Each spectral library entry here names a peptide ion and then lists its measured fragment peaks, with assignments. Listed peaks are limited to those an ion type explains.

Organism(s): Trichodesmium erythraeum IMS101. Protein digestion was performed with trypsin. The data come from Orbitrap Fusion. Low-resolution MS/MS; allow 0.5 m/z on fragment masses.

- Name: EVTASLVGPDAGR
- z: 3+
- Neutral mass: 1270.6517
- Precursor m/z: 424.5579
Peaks
175.09   58.4 y1
201.15   33.5 a2
232.16   15.8 y2
303.12   93.8 y3
312.10   33.8 b3-H2O
401.17   13.5 b4
418.17   81.1 y4
515.23   30.9 y5
572.21   100.0 y6
573.16   20.0 y6 13C
671.27   21.7 y7
672.38   10.8 y7 13C
//
Estimated confidence: 99%

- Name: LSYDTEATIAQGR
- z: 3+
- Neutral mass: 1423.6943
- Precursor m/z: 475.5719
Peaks
136.03   18.1 immonium Y
158.11   9.6 y1-NH3
173.13   10.7 a2
175.10   23.5 y1
183.12   8.8 b2-H2O
201.16   16.2 b2
232.17   7.3 y2
360.18   27.1 y3
431.14   100.0 y4
488.70   7.8 b9-H2O++
544.26   45.4 y5
545.27   15.1 y5 13C
645.39   24.6 y6
646.25   8.7 y6 13C
716.38   14.9 y7
845.36   8.0 y8
//
Estimated confidence: 99%

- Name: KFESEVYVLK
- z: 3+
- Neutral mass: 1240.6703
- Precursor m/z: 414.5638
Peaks
136.18   100.0 immonium Y
147.21   66.3 y1
260.23   83.5 y2
276.19   13.5 b2
359.26   45.7 y3
360.25   13.1 y3 13C
387.20   20.1 b3-H2O
405.18   16.9 b3
406.24   5.9 b3 13C
474.23   25.3 b4-H2O
492.25   14.8 b4
522.28   56.3 y4
523.32   25.5 y4 13C
603.26   17.1 b5-H2O
621.28   44.9 b5
622.28   19.3 b5 13C
720.28   7.4 b6
//
Estimated confidence: 99%